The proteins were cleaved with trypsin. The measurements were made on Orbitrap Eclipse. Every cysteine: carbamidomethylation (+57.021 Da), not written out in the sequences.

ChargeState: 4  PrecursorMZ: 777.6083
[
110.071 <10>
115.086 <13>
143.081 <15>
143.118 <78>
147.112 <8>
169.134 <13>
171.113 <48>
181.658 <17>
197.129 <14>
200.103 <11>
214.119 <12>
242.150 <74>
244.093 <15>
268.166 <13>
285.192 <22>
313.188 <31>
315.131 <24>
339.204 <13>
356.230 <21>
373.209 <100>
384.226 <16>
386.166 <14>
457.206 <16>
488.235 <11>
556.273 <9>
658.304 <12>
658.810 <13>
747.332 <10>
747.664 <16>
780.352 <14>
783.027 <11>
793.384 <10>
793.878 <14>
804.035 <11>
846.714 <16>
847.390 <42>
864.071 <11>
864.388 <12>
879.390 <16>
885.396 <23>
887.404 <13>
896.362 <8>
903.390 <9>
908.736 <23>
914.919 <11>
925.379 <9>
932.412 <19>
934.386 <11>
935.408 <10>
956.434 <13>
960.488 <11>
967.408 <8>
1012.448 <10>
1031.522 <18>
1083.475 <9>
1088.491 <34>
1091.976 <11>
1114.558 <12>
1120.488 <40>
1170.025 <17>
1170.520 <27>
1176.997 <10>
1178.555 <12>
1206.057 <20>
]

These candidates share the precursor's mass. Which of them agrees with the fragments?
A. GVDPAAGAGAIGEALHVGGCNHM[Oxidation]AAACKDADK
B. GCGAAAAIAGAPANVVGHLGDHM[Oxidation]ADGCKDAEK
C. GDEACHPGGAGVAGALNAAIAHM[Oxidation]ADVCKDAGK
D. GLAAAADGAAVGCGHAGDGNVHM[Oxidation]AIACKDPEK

Best fit: D

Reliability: very strong, 99%
Labelled peaks:
immonium H 110.07
internal AA-28 115.09
internal AA 143.08
a2 143.12
y1 147.11
b2 171.11
internal GAA 200.10
internal NV 214.12
b3 242.15
internal ADG 244.09
a4 285.19
b4 313.19
internal AADG 315.13
a5 356.23
y3 373.21
b5 384.23
internal DGNV 386.17
y4 488.24
y11^2 658.30
y11^2 iso1 658.81
y21^3 747.33
y21^3 iso1 747.66
y22^3 780.35
y14^2 793.38
y23^3 804.04
y25^3 846.71
y7 847.39
y16^2 879.39
y27^3 908.74
y17^2 914.92
y28^3 932.41
b22-18^2 956.43
y8 960.49
y9 1031.52
y20-17^2 1083.48
y21-64^2 1088.49
y20^2 1091.98
y10-64 1114.56
y21^2 1120.49
y22^2 1170.03
y22^2 iso1 1170.52
y10 1178.56